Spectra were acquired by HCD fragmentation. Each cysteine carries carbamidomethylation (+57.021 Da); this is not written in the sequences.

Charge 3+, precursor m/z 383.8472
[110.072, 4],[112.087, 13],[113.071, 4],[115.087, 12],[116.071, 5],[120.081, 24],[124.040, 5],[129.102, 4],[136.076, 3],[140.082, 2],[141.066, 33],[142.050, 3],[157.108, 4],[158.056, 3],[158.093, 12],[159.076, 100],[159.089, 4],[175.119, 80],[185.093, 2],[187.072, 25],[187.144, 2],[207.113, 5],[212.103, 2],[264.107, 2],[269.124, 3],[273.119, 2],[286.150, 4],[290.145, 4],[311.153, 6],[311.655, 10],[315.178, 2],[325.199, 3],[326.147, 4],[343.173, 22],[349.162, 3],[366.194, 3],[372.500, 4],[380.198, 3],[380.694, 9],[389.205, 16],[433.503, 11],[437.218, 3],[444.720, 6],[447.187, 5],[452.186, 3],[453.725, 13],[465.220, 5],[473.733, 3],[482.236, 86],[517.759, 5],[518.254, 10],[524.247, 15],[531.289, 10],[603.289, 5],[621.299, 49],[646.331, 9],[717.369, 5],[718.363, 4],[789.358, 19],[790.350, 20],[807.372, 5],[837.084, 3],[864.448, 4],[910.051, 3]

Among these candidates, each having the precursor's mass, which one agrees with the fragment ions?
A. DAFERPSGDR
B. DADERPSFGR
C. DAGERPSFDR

Chosen: C (DAGERPSFDR). Looking at matched b and y ions, we get 5 for A, 4 for B and 11 for C.

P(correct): 99%
Ions assigned: immonium R-NH3 at 112.087, immonium F at 120.081, y1-H2O+ at 157.108, y1-NH3+ at 158.093, a2+ at 159.076, y1+ at 175.119, int(PS) at 185.093, b2+ at 187.072, y2-NH3+ at 273.119, int(ER) at 286.150, y2+ at 290.145, y5++ at 311.153, int(GER) at 343.173, y6-H2O++ at 380.198, y6-NH3++ at 380.694, y6++ at 389.205, y3+ at 437.218, y7-H2O++ at 444.720, int(PSFD) at 447.187, y7++ at 453.725, y8++ at 482.236, y9++ at 517.759, y4+ at 524.247, y5-H2O+ at 603.289, y5+ at 621.299